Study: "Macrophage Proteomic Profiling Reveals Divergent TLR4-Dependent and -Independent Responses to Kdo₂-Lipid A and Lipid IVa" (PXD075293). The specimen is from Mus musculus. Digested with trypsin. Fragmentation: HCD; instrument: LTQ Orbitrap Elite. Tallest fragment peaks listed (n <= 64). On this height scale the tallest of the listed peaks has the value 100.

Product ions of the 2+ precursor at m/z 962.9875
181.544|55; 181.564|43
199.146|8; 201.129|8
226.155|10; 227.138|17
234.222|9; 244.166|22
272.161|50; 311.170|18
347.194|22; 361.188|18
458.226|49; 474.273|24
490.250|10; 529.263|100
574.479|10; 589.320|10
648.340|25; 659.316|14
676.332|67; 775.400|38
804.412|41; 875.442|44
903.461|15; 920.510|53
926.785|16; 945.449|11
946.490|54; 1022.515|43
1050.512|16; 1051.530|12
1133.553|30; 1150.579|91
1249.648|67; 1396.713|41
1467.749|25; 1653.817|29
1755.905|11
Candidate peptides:
1. (cam)-ITGEAFVQFASQELAEK (likely)
Measured neutral mass: 1923.960 Da
Peak labels:
mz,ion
244.166,a(2)
272.161,b(2)
311.170,b(3)-18
347.194,y(3)
458.226,b(4)
529.263,b(5)
589.320,y(5)
648.340,a(6)
676.332,b(6)
775.400,b(7)
804.412,y(7)
875.442,y(8)
903.461,b(8)
1022.515,y(9)
1133.553,y(10)-17
1150.579,y(10)
1249.648,y(11)
1396.713,y(12)
1467.749,y(13)
1653.817,y(15)